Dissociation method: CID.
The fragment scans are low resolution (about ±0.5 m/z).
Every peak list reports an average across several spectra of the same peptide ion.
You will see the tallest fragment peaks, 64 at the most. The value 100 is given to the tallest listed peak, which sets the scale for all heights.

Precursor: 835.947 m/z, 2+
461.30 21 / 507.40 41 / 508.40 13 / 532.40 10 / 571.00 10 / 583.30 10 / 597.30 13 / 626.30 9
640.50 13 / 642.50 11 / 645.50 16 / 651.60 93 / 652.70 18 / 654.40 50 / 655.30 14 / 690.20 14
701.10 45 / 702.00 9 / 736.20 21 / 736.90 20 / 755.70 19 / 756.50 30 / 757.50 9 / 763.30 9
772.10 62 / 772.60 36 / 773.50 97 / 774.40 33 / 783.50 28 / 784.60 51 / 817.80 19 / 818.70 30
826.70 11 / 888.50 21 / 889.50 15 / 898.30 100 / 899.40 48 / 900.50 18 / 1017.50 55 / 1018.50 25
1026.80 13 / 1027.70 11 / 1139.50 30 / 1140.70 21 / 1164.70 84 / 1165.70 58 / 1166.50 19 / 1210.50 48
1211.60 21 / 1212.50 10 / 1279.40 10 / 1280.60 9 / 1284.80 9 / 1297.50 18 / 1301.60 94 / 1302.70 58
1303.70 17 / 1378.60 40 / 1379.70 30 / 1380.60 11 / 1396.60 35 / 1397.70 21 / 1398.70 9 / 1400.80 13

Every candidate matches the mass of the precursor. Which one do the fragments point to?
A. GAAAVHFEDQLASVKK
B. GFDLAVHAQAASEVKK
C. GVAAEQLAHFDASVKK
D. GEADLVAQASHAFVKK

A. The matched b and y ions number 24 for A, 3 for B, 8 for C and 5 for D.

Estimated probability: 0.99
Explained peaks: 461.30 -> y4, 507.40 -> b6, 508.40 -> b6 isotope, 532.40 -> y5, 626.30 -> a7, 645.50 -> y6, 651.60 -> y11^2, 654.40 -> b7, 655.30 -> b7 isotope, 701.10 -> y12^2, 772.10 -> y14^2, 773.50 -> y7, 774.40 -> y7 isotope, 783.50 -> b8, 826.70 -> p-18^2, 888.50 -> y8, 889.50 -> y8 isotope, 898.30 -> b9, 899.40 -> b9 isotope, 1017.50 -> y9, 1018.50 -> y9 isotope, 1139.50 -> b11, 1140.70 -> b11 isotope, 1164.70 -> y10, 1165.70 -> y10 isotope, 1210.50 -> b12, 1211.60 -> b12 isotope, 1297.50 -> b13, 1301.60 -> y11, 1302.70 -> y11 isotope, 1378.60 -> b14-18, 1379.70 -> b14-18 isotope, 1396.60 -> b14, 1397.70 -> b14 isotope, 1400.80 -> y12